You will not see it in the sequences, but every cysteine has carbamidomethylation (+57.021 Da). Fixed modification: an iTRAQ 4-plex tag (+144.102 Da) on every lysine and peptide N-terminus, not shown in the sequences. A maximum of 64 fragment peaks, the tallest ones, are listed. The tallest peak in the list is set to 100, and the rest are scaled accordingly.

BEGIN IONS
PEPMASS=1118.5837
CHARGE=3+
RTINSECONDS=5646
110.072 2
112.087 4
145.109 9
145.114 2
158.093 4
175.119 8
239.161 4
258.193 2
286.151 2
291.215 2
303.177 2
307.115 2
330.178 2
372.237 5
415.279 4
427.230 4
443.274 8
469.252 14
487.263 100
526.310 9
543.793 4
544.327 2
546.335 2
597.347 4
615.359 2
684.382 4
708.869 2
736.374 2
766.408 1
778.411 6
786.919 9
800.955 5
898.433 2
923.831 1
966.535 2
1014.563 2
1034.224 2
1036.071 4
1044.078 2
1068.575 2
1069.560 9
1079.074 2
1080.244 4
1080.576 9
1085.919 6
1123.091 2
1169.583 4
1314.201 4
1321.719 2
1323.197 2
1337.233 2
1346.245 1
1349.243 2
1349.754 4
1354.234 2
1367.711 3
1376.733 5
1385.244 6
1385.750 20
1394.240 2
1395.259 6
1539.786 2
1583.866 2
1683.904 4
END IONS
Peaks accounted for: 175.119 is y1, 303.177 is y3, 487.263 is y5, 898.433 is y9, 786.919 is y15 2+, 1044.078 is y18 2+, 258.193 is b1, 372.237 is b2, 443.274 is b3, 544.327 is b4, 615.359 is b5, 1539.786 is b11, 1376.733 is b22 2+, 158.093 is y1-NH3, 286.151 is y3-NH3, 469.252 is y5-H2O, 778.411 is y15-NH3 2+, 526.310 is b4-H2O, 597.347 is b5-H2O, 684.382 is b6-H3PO4, 1169.583 is b10-H3PO4, 1683.904 is b13-H3PO4, 1367.711 is b22-H2O 2+, 1385.244 is b23-H3PO4 2+, 415.279 is a3, 1085.919 is prec-H3PO4 3+, 112.087 is immonium R-NH3, 145.109 is cleaved tag
Candidates:
  LNATAS(+79.97)LEQDKIEPPRAPRPQADPSAGR (98%)
Modifications: phosphorylation on S6; Precursor mass error: +4.8 ppm; Backbone bonds with an ion: 13 of 27; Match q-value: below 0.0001; From protein: Wolframin (Wfs1, P56695); Position in protein: 27-54; Measured neutral mass: 3352.729 Da; Stretches of unproven order: S6-D10, I12-E13, P14-R19, P20-A22, P24-S25, A26-G27

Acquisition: The biological source of the sample is Mus musculus. Cleaved with trypsin. Instrument used: Q Exactive.